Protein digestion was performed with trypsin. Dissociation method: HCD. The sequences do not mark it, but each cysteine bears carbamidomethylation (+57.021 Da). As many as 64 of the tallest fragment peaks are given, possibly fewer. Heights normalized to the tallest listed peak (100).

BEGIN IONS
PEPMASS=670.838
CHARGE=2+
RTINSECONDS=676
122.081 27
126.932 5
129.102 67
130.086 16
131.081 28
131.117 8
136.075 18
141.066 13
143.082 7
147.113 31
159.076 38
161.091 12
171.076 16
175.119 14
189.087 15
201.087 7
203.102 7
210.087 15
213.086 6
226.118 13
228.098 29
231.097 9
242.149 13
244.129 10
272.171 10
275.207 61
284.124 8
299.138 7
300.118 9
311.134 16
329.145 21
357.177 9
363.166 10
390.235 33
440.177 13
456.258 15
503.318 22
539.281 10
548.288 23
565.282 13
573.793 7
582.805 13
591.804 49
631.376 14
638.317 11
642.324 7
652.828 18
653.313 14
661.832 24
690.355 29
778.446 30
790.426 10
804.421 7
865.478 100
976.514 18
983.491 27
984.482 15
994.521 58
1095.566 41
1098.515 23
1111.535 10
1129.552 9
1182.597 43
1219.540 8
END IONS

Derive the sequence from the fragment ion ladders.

Charge 2+ and m/z 670.838 put the neutral mass of the precursor at 1339.661 Da.

Reading from the C-terminal end, the y series starts at water plus a proton (19.018):
y1 147.113: +128.095 = K
y2 275.207: +128.094 = K
y3 390.235: +115.028 = D
y4 503.318: +113.083 = L/I
y5 631.376: +128.058 = Q
y6 778.446: +147.070 = F
y7 865.478: +87.032 = S
y8 994.521: +129.043 = E
y9 1095.566: +101.045 = T
y10 1182.597: +87.031 = S
How far from the last y ion to MH+? 158.07 = perhaps A + S, or G + T (order unknown)

So far the sequence reads <158.07>STESFQLDKK, with masses in place of the unread parts. L = Leu or Ile.

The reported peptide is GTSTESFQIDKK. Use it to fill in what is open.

158.07 = GT (calculated 158.069)
Its calculated mass is 1339.662 Da, and the precursor gives 1339.661.

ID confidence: almost certain
Peak labels: 147.11 -> y1 +K; 275.21 -> y2 +K; 390.24 -> y3 +D; 503.32 -> y4 +I; 631.38 -> y5 +Q; 778.45 -> y6 +F; 865.48 -> y7 +S; 994.52 -> y8 +E; 1095.57 -> y9 +T; 548.29 -> y9^2; 1182.60 -> y10 +S; 591.80 -> y10^2; 642.32 -> y11^2 +T; 159.08 -> b2 +GT; 129.10 -> y1-18; 130.09 -> y1-17; 976.51 -> y8-18; 539.28 -> y9-18^2; 141.07 -> b2-18; 228.10 -> b3-18; 329.15 -> b4-18; 131.08 -> a2; 661.83 -> precursor-18^2; 161.09 -> int TS-28; 171.08 -> int TS-18; 189.09 -> int TS; 203.10 -> int TE-28; 213.09 -> int TE-18; 231.10 -> int TE; 242.15 -> int QI; 244.13 -> int DK; 357.18 -> int QID; 363.17 -> int SFQ